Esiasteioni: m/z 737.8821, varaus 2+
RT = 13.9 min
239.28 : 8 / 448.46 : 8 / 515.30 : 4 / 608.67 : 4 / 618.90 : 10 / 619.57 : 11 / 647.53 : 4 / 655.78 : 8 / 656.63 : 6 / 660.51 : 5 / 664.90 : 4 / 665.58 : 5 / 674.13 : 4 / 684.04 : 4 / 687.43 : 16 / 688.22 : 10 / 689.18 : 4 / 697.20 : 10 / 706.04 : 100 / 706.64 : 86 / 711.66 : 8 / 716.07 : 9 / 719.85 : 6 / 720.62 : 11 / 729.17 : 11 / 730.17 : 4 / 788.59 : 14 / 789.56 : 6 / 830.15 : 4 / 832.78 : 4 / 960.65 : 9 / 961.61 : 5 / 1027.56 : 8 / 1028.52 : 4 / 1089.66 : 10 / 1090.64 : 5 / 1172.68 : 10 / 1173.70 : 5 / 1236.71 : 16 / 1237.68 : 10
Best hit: THM[Oxidation]EGDKLVSTIK [0.99]
PTMs: oxidation on M3
Chemical formula: C62H107N17O22S
Precursor neutral mass: 1473.750 Da
Specificity: one end was not made by the enzyme
Stretches of unproven order: T1-H2, G5-D6, L8-V9, S10-I12
Identified fragments: 239.28 = b2; 448.46 = y4; 515.30 = b4; 618.90 = y11 2+; 660.51 = y6; 664.90 = b12 2+; 687.43 = y12 2+ or b6; 729.17 = p-H2O 2+; 788.59 = y7; 789.56 = y7 M+1; 960.65 = y9; 961.61 = y9 M+1; 1027.56 = b9; 1028.52 = b9 M+1; 1089.66 = y10; 1090.64 = y10 M+1; 1236.71 = y11; 1237.68 = y11 M+1

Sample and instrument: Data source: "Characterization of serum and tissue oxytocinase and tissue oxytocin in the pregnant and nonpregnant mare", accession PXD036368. The biological material was derived from Equus caballus. The enzyme used for digestion was trypsin. Acquisition instrument: Orbitrap Fusion. MS2 resolution: low (0.5 m/z tolerance).